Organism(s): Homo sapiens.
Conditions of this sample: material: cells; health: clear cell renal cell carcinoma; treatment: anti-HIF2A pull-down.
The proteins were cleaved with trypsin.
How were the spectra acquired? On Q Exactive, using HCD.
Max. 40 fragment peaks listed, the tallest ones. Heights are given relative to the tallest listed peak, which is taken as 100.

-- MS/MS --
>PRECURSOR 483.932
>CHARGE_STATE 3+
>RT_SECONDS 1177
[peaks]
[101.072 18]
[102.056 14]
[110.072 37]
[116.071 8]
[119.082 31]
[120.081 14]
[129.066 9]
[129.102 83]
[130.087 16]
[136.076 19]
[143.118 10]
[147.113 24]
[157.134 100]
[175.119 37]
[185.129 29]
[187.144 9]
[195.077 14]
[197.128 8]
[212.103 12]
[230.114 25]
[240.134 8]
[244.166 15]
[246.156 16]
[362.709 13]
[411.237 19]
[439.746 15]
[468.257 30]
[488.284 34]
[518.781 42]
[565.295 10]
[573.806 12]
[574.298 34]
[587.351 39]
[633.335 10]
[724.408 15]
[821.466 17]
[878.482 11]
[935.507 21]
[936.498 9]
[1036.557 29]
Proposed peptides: {"ALTQTGGPHVK[+114.0317]AR": 0.90}
Modifications: glutarylation on K11 | Elemental formula: C62H104N20O20 | Theoretical neutral mass: 1448.7736 Da | Cleavages seen: 10 of 12 | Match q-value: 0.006 | Stretches of unproven order: A1-L2, T3-Q4
Interpreted peaks:
175.119	y1
246.156	y2
488.284	y3
587.351	y4
724.408	y5
362.709	y5²⁺
821.466	y6
411.237	y6²⁺
878.482	y7
439.746	y7²⁺
935.507	y8
468.257	y8²⁺
1036.557	y9
518.781	y9²⁺
633.335	y11²⁺
185.129	b2
573.806	y10-H2O²⁺
574.298	y10-NH3²⁺
157.134	a2
212.103	int. GGP
230.114	int. TQ
101.072	immonium Q
110.072	immonium H